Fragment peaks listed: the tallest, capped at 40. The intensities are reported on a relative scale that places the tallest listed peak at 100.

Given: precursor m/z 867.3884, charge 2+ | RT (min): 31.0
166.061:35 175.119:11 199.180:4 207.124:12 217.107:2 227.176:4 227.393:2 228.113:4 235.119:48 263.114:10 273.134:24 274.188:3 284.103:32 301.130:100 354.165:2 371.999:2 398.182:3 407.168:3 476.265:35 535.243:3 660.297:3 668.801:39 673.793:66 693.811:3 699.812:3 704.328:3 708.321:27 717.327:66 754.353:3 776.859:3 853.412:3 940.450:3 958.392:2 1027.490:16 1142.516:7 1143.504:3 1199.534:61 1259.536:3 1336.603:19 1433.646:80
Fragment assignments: y(1) +R (175.119); y(2) +V (274.188); y(4) +AM (476.265); y(6) +YD (754.353); y(8) +SV (940.450); y(9) +S (1027.490); y(10) +D (1142.516); y(11) +G (1199.534); y(12) +H (1336.603); y(12)++ (668.801); y(13) +P (1433.646); y(13)++ (717.327); b(2) +YH (301.130); b(3) +P (398.182); b(4) +H (535.243); y(13)-H2O++ (708.321); y(14)-H2O++ (776.859); a(2) (273.134); internal HP-CO (207.124); internal HP (235.119); internal PHGD (407.168)
Peptide call: YHPHGDSSVYDAMVR (confidence 99%)
Molecular formula: C75H108N22O24S; Theoretical neutral mass: 1732.7628 Da; Precursor error: -0.3 ppm; Explained intensity: 75%; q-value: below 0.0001; Observed mass: 1732.762 Da

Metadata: The sample is from Myxococcus xanthus DK 1622. Experimental condition: strain: DK1622 derivative. enzyme=trypsin. Spectrometer: Q Exactive.